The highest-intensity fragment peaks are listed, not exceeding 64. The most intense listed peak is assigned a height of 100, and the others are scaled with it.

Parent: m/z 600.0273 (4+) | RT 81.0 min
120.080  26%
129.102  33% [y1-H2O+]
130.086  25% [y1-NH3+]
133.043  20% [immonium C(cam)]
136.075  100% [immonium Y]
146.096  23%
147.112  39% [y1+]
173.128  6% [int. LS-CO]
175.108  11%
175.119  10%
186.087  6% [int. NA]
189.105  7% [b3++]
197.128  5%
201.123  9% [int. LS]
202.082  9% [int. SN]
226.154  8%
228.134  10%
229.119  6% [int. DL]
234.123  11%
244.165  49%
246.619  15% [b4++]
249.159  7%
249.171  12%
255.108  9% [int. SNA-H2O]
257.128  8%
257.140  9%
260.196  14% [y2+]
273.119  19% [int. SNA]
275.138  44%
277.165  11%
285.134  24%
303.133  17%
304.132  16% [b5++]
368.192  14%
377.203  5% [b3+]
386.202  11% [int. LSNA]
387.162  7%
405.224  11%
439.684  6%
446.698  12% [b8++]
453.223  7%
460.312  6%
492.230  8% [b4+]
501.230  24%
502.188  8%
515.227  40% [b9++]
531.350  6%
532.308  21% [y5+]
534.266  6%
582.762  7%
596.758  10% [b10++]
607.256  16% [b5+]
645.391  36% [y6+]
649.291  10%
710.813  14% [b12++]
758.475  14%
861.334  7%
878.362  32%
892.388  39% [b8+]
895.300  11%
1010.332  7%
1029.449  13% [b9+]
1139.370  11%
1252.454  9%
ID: [+26.0157]-RGHDDLGDHYLDC[+57.0215]GDLSNALK [0.80]; alternatively other [0.20]
Observed mass: 2396.080 Da

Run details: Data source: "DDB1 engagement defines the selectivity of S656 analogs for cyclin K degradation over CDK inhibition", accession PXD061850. Source organism: Homo sapiens. Conditions of this sample: strain: OCI-AML5; material: cells. Digested with trypsin. How were the spectra acquired? On Q Exactive HF, using HCD.